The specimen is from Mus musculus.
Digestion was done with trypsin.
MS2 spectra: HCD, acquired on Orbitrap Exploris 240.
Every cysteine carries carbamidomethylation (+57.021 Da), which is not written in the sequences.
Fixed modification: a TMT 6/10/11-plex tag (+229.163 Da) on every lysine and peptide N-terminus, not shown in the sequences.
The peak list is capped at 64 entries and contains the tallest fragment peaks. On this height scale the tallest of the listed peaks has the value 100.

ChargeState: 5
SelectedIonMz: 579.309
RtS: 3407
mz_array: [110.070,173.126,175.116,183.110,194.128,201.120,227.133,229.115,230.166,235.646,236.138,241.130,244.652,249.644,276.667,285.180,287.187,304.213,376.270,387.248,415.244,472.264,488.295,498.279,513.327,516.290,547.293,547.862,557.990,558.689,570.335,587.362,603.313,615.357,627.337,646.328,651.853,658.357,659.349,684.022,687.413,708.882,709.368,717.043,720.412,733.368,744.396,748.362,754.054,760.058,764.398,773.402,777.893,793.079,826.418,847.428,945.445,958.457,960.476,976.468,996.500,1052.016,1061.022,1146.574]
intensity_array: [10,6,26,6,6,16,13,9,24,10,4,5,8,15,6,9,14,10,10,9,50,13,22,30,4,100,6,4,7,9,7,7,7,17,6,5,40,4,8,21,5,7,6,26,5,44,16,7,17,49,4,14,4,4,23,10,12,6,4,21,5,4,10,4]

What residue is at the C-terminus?
It is arginine (R).

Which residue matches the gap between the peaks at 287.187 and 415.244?
The step is 128.057; glutamine (Q) has residue mass 128.059 and matches it.

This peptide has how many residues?
20 residues long.

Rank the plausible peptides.
GQTVEVLERPHDKPDWCLVR [firm, 99%]

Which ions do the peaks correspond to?
b3+: 516.290
b2+: 415.244
y16+++: 760.058
y5+: 733.368
y8++: 651.853
b3-H2O+: 498.279
y1+: 175.116
y15+++: 717.043
cleaved tag: 230.166
y11++: 826.418
a3+: 488.295
y14+++: 684.022
b4+: 615.357
internal-TV: 201.120
b5+: 744.396
b1+: 287.187
y7+: 945.445
Imm-H: 110.070
internal-VE: 229.115
a2+: 387.248
y12+++: 603.313
a4+: 587.362
internal-DKP: 570.335
internal-TV-H2O: 183.110
y9++: 709.368
y4+: 547.293
internal-TV-CO: 173.126
y13+++: 646.328
y13-NH3++: 960.476
y17+++: 793.079
y10++: 777.893

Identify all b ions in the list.
b1, b2, b3, b4 and b5.

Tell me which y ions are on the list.
y1, y4, y5, y7, y8, y9, y10, y11, y12, y13, y14, y15, y16 and y17.

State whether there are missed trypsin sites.
Missed cleavages: none.

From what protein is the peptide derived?
Triple functional domain protein (Trio, Q0KL02), residues 1680 to 1699.